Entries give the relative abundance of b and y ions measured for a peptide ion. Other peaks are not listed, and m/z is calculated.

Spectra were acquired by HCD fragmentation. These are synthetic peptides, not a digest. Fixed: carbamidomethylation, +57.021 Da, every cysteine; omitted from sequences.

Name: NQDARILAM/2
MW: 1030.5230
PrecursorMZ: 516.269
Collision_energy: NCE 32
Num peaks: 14
150.06 64 y1
221.10 40 y2
243.11 15 b2
293.14 6 b5^2
349.68 8 b6^2
358.14 3 b3
429.17 3 b4
585.27 17 b5
603.36 21 y5
674.40 39 y6
698.36 22 b6
789.43 100 y7
811.44 22 b7
882.48 14 b8

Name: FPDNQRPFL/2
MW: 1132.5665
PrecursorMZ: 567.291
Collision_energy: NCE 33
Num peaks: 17
132.10 8 y1
245.13 13 b2
279.17 3 y2
360.16 3 b3
376.22 12 y3
428.21 10 b7^2
493.76 84 y8^2
501.74 2 b8^2
532.32 11 y4
602.26 1 b5
660.38 14 y5
758.36 6 b6
774.43 55 y6
855.41 4 b7
889.45 100 y7
986.51 41 y8
1002.48 1 b8

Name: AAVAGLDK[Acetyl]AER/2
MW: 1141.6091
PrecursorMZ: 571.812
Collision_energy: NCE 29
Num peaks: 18
143.08 17 b2
175.12 7 y1
242.15 47 b3
304.16 4 y2
313.19 11 b4
370.21 4 b5
375.20 7 y3
387.21 4 y6^2
415.72 5 y7^2
451.24 14 y8^2
483.29 2 b6
500.77 10 y9^2
545.30 15 y4
660.33 32 y5
773.42 16 y6
830.44 100 y7
901.47 96 y8
1000.54 14 y9

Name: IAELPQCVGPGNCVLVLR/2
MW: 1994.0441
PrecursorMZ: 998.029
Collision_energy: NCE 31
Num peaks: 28
175.12 12 y1
185.13 51 b2
288.20 13 y2
314.17 74 b3
387.27 9 y3
427.26 15 b4
500.36 9 y4
514.29 2 y9^2
524.31 1 b5
542.80 3 y10^2
599.42 3 y5
652.37 2 b6
672.35 2 y12^2
736.38 2 y13^2
759.45 6 y6
784.91 48 y14^2
812.40 2 b7
841.45 9 y15^2
873.50 3 y7
911.47 4 b8
930.52 2 y8
968.49 1 b9
1027.57 40 y9
1084.59 100 y10
1183.66 25 y11
1343.69 28 y12
1471.75 7 y13
1568.80 66 y14

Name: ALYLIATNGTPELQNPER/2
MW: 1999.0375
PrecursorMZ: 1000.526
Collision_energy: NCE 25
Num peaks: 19
175.12 3 y1
348.19 24 b3
401.21 24 y3
461.28 45 b4
515.26 21 y4
574.36 24 b5
643.32 7 y5
645.40 17 b6
746.44 7 b7
756.40 7 y6
917.51 3 b9
982.50 100 y8
1018.56 17 b10
1083.54 10 y9
1140.56 41 y10
1254.61 31 y11
1355.66 34 y12
1426.69 45 y13
1539.78 10 y14